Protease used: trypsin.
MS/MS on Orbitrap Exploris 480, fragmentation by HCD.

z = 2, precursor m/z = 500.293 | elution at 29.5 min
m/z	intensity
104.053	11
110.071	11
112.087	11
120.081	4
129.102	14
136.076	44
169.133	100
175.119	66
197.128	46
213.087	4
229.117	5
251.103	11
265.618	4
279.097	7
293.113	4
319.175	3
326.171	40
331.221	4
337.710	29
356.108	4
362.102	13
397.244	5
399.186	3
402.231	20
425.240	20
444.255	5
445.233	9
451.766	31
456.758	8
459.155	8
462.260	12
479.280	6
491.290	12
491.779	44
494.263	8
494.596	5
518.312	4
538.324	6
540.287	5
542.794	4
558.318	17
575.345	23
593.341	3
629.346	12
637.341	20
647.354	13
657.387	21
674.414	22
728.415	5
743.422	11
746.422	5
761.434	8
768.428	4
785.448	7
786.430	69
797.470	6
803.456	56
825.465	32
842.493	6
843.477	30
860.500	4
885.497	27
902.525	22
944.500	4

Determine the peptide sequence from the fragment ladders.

For precursor m/z 500.293 and charge 2+: neutral mass 998.571 Da.

y series, reading in from the C-terminus, initial value water plus a proton (19.018):
y1 175.119: +156.101 = R
y2 331.221: +156.102 = R
y3 462.260: +131.039 = M
y4 575.345: +113.085 = L/I
y5 674.414: +99.069 = V
y6 803.456: +129.042 = E
y7 902.525: +99.069 = V
Remaining mass between the last y ion and MH+: 97.05 = P

Reading the b ions from the N-terminus, with a proton (1.007) as the start:
b2 197.128: +196.121 = possibly P + V
b3 326.171: +129.043 = E
b4 425.240: +99.069 = V
b5 538.324: +113.084 = L/I
b7 825.465: +287.141 = possibly M + R, or T + W
Step from the last b ion to MH+ less water: 156.10 = R

Match: PVEVIMRR, calculated mass 998.570 Da. These steps cannot tell L from I.

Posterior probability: 99%
Peak annotations:
imm. M	104.053
imm. R-NH3	112.087
a2	169.133
y1	175.119
b2	197.128
VE internal	229.117
b3	326.171
y2	331.221
y5(2+)	337.710
a4	397.244
y6(2+)	402.231
b4	425.240
y3-NH3	445.233
y7(2+)	451.766
y3	462.260
prec-H2O(2+)	491.290
prec-NH3(2+)	491.779
b5	538.324
y4-NH3	558.318
y4	575.345
y5-NH3	657.387
y5	674.414
y6-H2O	785.448
y6-NH3	786.430
a7	797.470
y6	803.456
b7	825.465
y7-NH3	885.497
y7	902.525